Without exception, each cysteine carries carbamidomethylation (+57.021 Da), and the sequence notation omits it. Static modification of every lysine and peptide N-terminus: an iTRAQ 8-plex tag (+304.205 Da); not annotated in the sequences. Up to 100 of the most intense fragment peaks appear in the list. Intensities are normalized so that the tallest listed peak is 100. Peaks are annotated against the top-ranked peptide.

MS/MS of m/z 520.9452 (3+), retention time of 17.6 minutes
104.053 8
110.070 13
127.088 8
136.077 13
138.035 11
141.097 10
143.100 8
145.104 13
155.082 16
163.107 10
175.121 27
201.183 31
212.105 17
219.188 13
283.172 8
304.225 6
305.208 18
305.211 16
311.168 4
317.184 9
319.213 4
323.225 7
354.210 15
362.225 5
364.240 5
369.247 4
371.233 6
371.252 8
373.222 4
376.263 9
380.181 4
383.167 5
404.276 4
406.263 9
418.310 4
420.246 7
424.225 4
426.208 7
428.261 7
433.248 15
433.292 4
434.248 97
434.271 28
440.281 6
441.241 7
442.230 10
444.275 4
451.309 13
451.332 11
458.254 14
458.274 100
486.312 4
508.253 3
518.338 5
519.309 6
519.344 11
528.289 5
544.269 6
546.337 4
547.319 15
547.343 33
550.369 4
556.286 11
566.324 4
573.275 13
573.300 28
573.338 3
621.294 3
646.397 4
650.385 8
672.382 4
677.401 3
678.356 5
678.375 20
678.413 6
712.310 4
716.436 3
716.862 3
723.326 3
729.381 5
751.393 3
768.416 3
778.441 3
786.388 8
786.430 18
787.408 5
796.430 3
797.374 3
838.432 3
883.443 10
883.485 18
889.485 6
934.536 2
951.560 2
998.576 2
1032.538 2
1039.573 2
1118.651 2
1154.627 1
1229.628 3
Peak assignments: {"imm(M)": 104.053, "int(PG-CO)": 127.088, "int(PG)": 155.082, "y1": 175.121, "int(PGG)": 212.105, "whole tag": 305.211, "int(PGGV)": 311.168, "y3-NH3": 354.210, "y3": 371.233, "a1": 406.263, "b1": 434.248, "y4-NH3": 441.241, "y9++": 442.230, "y4": 458.274, "a2": 519.344, "b2": 547.343, "y5-NH3": 556.286, "y5": 573.300, "a3": 650.385, "y6": 672.382, "b3": 678.375, "y7": 729.381, "y8-H2O": 768.416, "y8": 786.430, "y9": 883.443, "b6": 889.485}
Possible peptides:
1) ELMPGGVN[Deamidated]SPVR	0.99
Modifications: deamidation on N8
Explained intensity: 49%
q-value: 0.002
Source protein: glutamate-1-semialdehyde 2,1-aminomutase (Ahy_A03g016588, A0A445E3R9)
Organism: Arachis hypogaea
Measured neutral mass: 1559.814 Da
Residues the ladder does not order: P10-V11

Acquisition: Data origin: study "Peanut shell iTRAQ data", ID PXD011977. Sample from Arachis hypogaea. The sample: run type: fraction series; material: shell; extract: high-pH reversed-phase peptide fraction; itraq channels: mixed treatment conditions. Peptides were produced with trypsin as the protease. Measurements were performed with TripleTOF 5600 as the instrument.